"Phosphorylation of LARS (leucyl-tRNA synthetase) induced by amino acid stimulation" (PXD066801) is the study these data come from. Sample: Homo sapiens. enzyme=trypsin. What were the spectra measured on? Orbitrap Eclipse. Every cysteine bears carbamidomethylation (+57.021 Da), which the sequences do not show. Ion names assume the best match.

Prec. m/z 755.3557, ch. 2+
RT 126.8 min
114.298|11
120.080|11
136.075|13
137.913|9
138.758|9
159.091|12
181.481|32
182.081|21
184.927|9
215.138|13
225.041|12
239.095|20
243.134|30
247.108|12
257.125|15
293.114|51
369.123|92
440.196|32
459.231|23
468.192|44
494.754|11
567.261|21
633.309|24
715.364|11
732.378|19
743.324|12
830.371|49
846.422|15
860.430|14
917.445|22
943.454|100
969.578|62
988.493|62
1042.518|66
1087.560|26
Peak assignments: 830.371 y6, 943.454 y7 +I, 1042.518 y8 +V, 369.123 b3 +CPQ[-17.0265], 468.192 b4 +V, 567.261 b5 +V, 440.196 a4, 293.114 internal YE, 120.080 immonium F, 136.075 immonium Y
Top hit: CPQ[-17.0265]VVISFYEER
Probability: 40%
Other possibilities: none in contention
Observed mass: 1508.697 Da